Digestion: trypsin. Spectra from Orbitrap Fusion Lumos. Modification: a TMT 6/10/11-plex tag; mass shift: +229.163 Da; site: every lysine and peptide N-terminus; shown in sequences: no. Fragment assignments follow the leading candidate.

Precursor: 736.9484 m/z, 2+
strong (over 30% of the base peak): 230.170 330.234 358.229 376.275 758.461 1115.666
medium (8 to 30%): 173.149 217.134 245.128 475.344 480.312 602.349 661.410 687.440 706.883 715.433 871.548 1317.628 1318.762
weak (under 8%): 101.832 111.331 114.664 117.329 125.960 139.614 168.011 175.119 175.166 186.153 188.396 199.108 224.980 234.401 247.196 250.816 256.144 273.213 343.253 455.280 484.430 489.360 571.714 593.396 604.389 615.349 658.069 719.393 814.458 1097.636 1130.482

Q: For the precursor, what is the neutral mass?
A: That works out to 1471.882 Da: (m/z − 1.00728) × 2.

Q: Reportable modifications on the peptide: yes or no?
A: No.

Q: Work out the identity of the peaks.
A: 217.134 -> int(PF-CO), 230.170 -> tag ion, 245.128 -> int(PF), 330.234 -> a1, 358.229 -> b1, 376.275 -> y1, 455.280 -> b2, 475.344 -> y2, 602.349 -> b3, 604.389 -> y3, 661.410 -> y4, 687.440 -> a4, 715.433 -> b4, 758.461 -> y5, 871.548 -> y6, 1115.666 -> y8

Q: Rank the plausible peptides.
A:
1) QPFLPGEVK (99%)

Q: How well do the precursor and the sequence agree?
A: By calculation the m/z is 736.9475, which means an error of +1.2 ppm.